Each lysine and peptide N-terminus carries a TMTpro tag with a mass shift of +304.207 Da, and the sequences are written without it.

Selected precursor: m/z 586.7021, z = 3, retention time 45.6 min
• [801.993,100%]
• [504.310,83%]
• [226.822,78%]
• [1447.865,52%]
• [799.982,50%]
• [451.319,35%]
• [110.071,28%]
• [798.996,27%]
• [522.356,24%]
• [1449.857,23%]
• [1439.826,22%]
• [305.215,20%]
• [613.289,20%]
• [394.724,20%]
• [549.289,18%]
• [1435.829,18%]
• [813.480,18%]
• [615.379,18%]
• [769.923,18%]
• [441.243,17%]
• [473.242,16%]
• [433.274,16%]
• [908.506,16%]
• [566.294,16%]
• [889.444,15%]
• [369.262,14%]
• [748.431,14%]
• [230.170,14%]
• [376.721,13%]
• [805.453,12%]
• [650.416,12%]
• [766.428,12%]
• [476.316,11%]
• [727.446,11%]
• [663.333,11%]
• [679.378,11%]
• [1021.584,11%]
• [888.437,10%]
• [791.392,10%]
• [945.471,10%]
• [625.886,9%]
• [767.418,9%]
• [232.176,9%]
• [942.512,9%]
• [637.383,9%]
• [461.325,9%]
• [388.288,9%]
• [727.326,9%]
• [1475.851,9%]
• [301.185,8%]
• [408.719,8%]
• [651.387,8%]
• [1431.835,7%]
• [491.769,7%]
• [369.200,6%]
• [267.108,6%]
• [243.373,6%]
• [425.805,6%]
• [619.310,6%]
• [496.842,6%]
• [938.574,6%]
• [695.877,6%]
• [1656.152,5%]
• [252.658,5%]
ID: KIAAEEGK
Assignment confidence: 0.90
Calculated mass: 1757.0869 Da
Explained intensity: 13%
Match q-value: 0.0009
Measured neutral mass: 1757.084 Da
Assignments: whole tag (305.215); b1++ (369.262); b2++ (425.805); y1+ (451.319); b3++ (461.325); b4++ (496.842); b6++ (625.886); y3+ (637.383); y4+ (766.428); y6+ (908.506); y7+ (1021.584)
Looks chimeric with: AGAPFGPGANPM(ox)HGR, 3+, precursor 586.30. Ions: y3+ (369.200); b2+ (433.274); b3+ (504.310); y5+ (613.289); b5+ (748.431); b6+ (805.453)

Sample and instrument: Digestion was done with trypsin. Instrument for these spectra: Orbitrap Fusion Lumos.